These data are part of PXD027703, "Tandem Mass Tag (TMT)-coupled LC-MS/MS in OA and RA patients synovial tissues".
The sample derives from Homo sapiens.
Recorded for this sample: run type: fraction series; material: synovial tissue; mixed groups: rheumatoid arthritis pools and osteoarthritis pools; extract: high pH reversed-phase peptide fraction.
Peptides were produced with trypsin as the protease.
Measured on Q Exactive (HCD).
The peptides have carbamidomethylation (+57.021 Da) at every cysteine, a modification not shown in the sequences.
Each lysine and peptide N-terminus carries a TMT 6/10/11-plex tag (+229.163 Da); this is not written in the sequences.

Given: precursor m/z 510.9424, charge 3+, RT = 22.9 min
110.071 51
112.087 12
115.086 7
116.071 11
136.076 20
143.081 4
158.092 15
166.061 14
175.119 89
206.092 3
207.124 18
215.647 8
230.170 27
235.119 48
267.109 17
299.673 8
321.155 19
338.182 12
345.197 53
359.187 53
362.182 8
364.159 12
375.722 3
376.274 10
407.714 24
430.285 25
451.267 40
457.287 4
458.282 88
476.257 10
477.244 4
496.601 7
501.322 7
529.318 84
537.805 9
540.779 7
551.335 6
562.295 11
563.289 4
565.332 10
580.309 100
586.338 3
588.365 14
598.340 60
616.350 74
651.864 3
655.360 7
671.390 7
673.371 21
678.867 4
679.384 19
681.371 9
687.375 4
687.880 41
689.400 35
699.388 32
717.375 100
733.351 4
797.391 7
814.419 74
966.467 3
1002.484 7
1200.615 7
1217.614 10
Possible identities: {"DIASTPHELYR": "99%"}
Modifications: only the fixed ones | Monoisotopic mass: 1529.8041 Da | Bond coverage: 10 of 10 | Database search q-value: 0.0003 | Neutral mass: 1529.805 Da | Residues whose order the peaks leave open: none
Explained peaks: 110.071 is imm. H, 112.087 is imm. R-NH3, 136.076 is imm. Y, 158.092 is y1-NH3, 175.119 is y1, 207.124 is int PH-CO, 230.170 is intact tag, 235.119 is int PH, 267.109 is int HE, 321.155 is y2-NH3, 338.182 is y2, 345.197 is b1, 359.187 is y5++, 364.159 is int PHE, 407.714 is y6++, 430.285 is a2, 451.267 is y3, 458.282 is b2, 476.257 is b7++, 477.244 is int PHEL, 501.322 is a3, 529.318 is b3, 540.779 is b8++, 562.295 is y4-H2O, 580.309 is y4, 598.340 is b4-H2O, 616.350 is b4, 699.388 is b5-H2O, 797.391 is y6-NH3, 814.419 is y6